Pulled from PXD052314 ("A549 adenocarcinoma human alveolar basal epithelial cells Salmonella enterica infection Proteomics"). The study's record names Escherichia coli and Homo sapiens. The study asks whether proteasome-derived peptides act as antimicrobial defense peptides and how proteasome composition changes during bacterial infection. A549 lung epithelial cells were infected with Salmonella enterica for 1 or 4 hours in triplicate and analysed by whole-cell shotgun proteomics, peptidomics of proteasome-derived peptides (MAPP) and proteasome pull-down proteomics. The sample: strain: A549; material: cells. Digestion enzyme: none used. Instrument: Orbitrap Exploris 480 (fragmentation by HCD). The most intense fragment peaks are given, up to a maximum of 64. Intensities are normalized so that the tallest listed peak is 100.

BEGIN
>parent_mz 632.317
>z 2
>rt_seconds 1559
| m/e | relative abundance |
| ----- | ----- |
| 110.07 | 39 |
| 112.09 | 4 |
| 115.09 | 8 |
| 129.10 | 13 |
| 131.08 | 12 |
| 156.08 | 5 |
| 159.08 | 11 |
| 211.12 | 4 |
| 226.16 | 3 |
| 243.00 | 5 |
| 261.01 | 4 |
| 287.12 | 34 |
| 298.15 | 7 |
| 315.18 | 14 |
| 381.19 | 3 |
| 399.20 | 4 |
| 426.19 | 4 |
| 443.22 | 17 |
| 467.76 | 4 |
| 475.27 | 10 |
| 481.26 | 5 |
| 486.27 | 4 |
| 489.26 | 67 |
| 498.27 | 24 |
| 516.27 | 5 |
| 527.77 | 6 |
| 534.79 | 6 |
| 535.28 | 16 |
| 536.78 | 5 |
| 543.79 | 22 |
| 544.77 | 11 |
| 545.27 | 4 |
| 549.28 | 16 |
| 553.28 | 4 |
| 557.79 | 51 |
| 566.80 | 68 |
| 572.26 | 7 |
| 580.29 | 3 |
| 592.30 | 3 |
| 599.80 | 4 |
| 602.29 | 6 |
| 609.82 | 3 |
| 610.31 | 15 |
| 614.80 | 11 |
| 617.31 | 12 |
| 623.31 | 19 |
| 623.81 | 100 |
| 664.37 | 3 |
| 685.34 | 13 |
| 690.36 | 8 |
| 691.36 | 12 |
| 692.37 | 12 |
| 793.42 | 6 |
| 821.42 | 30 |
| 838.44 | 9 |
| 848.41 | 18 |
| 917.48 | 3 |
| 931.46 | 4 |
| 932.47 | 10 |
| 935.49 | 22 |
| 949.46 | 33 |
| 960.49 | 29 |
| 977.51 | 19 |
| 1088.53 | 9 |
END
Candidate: SARTYLERHM [99%]
Mods: none; Chemical formula: C53H86N18O16S; Bond coverage: 8 of 9; Protein: Proteasome subunit alpha type-1 (PSMA1, P25786); Protein positions: 167-176; Protein's organism: Homo sapiens; Order not fixed by the main ion series: S1-A2
Peaks accounted for:
* 623.81 = p-NH3²⁺
* 489.26 = b_8²⁺
* 557.79 = b_9²⁺
* 110.07 = imm. H
* 287.12 = y_2
* 949.46 = y_7
* 821.42 = b_7
* 960.49 = b_8-NH3
* 977.51 = b_8
* 623.31 = p-H2O²⁺
* 848.41 = y_6
* 443.22 = y_3
* 549.28 = b_9-NH3²⁺
* 315.18 = b_3
* 685.34 = y_5
* 692.37 = b_6
* 131.08 = a_2
* 159.08 = b_2
* 544.77 = y_8-NH3²⁺
* 1088.53 = y_8-NH3
* 298.15 = b_3-NH3
* 572.26 = y_4
* 793.42 = a_7
* 426.19 = y_3-NH3
* 931.46 = y_7-H2O
* 112.09 = imm. R-NH3
* 553.28 = y_8²⁺
* 399.20 = b_4-NH3
* 580.29 = y_9-NH3²⁺